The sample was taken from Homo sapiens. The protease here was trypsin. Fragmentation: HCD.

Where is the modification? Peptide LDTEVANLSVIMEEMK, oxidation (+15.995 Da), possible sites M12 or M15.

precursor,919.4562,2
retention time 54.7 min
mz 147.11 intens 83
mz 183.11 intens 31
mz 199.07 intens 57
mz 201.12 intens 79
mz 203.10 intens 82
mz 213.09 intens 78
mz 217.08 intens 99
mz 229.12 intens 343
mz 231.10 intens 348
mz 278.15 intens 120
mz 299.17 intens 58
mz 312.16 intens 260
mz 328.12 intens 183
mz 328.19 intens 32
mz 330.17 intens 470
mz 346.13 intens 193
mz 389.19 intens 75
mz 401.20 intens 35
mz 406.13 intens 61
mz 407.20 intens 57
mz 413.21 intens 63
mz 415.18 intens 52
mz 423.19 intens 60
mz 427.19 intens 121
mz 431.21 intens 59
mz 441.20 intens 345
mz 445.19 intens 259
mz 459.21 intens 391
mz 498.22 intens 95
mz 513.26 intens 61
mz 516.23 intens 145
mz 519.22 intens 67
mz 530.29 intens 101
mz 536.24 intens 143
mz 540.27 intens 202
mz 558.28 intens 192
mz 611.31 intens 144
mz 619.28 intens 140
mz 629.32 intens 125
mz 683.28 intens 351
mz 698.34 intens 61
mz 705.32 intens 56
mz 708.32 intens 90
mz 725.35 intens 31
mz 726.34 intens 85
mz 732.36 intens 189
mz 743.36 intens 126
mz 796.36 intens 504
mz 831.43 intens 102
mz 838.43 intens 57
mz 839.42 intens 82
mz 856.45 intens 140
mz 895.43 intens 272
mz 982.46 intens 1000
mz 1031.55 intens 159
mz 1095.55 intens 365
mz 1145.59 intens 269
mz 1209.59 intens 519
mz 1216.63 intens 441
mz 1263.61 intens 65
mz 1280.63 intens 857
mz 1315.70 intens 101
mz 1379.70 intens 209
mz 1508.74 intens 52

M12 fits y2 at 278.15, y3 at 407.20 and y4 at 536.24; the alternative, M15, fails to. LDTEVANLSVIM[+15.9949]EEMK, with M12 as the site.

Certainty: 0.99
Assigned peaks: 147.11 = y1, 199.07 = DT-H2O internal, 201.12 = a2, 203.10 = TE-CO internal, 213.09 = TE-H2O internal, 217.08 = DT internal, 229.12 = b2, 231.10 = TE internal, 278.15 = y2, 299.17 = ANL internal, 312.16 = b3-H2O, 328.12 = DTE-H2O internal, 330.17 = b3, 346.13 = DTE internal, 389.19 = y3-H2O, 401.20 = TEVA internal, 406.13 = M[+15.9949]EE internal, 407.20 = y3, 431.21 = a4, 441.20 = b4-H2O, 445.19 = DTEV internal, 459.21 = b4, 519.22 = y4-NH3, 536.24 = y4, 540.27 = b5-H2O, 558.28 = b5, 611.31 = b6-H2O, 619.28 = y5-CH4SO, 629.32 = b6, 683.28 = y5, 725.35 = b7-H2O, 726.34 = b7-NH3, 732.36 = y6-CH4SO, 743.36 = b7, 796.36 = y6, 831.43 = y7-CH4SO, 838.43 = b8-H2O, 839.42 = b8-NH3, 856.45 = b8, 895.43 = y7, 982.46 = y8, 1031.55 = y9-CH4SO, 1095.55 = y9, 1145.59 = y10-CH4SO, 1209.59 = y10, 1216.63 = y11-CH4SO, 1263.61 = y11-NH3, 1280.63 = y11, 1315.70 = y12-CH4SO, 1379.70 = y12, 1508.74 = y13